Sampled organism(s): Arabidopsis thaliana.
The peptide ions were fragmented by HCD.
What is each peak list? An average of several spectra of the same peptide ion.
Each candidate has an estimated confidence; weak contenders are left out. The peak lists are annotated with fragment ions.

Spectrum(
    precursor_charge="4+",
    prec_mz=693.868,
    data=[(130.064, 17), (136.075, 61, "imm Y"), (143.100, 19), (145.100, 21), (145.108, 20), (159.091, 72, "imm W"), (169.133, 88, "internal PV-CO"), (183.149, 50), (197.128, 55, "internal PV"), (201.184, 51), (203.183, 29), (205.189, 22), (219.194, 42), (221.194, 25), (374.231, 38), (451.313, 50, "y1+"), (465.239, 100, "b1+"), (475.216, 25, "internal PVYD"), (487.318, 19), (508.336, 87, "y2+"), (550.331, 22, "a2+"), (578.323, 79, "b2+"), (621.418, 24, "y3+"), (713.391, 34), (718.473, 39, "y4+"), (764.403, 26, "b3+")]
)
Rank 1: (+304.21)-C(+57.02)IWGQGDGSTIPVYDTPIGK(+304.21)
Probability: 90%
Other contenders: none
PTMs: an iTRAQ 8-plex tag on the N-terminus, carbamidomethylation on C1 and an iTRAQ 8-plex tag on K20 | Calculated mass: 2771.4414 Da | Bond coverage: 7 of 19 | Residues the ladder does not order: G4-T16